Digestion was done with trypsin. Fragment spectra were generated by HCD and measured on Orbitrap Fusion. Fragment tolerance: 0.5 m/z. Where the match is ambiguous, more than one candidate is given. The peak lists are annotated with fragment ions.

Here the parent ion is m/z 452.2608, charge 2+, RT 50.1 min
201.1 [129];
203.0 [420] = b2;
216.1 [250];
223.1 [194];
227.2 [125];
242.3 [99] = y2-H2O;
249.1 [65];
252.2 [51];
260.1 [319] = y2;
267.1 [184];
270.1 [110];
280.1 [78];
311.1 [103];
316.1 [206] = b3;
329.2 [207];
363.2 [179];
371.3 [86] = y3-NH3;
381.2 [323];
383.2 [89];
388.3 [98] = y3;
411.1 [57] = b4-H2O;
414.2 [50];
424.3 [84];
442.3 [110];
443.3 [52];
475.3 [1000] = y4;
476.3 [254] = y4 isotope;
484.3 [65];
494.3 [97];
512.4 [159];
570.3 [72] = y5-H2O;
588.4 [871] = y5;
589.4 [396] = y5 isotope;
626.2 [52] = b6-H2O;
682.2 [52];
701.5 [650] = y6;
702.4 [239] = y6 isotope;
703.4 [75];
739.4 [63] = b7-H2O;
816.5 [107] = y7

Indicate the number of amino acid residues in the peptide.
Residue count: 8.

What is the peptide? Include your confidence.
* SDLLSQLK [99%]

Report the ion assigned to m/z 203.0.
The ion b2 accounts for m/z 203.0: the first 2 residues (SD), charge 1+.

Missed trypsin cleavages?
No.

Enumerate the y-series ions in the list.
y2, y3, y4, y5, y6 and y7.